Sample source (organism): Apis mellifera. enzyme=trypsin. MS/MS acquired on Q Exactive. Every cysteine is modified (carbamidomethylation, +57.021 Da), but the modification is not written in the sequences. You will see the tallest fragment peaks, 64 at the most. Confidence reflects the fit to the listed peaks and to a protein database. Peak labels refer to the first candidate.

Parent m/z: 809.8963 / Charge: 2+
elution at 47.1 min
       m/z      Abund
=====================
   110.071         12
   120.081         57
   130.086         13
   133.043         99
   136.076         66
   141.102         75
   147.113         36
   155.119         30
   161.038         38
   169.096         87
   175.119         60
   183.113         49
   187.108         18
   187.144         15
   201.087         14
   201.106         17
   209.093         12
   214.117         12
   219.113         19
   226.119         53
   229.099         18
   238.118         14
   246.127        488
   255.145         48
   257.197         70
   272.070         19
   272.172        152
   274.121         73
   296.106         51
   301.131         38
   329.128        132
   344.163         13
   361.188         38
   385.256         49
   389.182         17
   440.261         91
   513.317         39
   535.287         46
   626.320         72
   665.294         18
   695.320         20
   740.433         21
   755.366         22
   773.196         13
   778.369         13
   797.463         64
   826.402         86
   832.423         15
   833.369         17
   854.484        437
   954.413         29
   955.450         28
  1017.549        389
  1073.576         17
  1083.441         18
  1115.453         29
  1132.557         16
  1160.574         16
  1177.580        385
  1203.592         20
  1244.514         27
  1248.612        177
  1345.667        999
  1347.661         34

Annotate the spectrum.
175.119 [y1 +R]; 272.172 [y2 +P]; 385.256 [y3 +L]; 513.317 [y4 +Q]; 740.433 [y6 +NL]; 797.463 [y7 +G]; 854.484 [y8 +G]; 1017.549 [y9 +Y]; 1177.580 [y10 +C]; 1248.612 [y11 +A]; 1345.667 [y12 +P]; 274.121 [b2 +CL]; 255.145 [y2-NH3]; 133.043 [a1]; 246.127 [a2]; 141.102 [internal PA-CO]; 169.096 [internal PA]; 329.128 [internal PAC]; 136.076 [imm Y]

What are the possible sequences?
CLPACYGGNLQLPR
Assignment confidence: 99%
Competing matches: none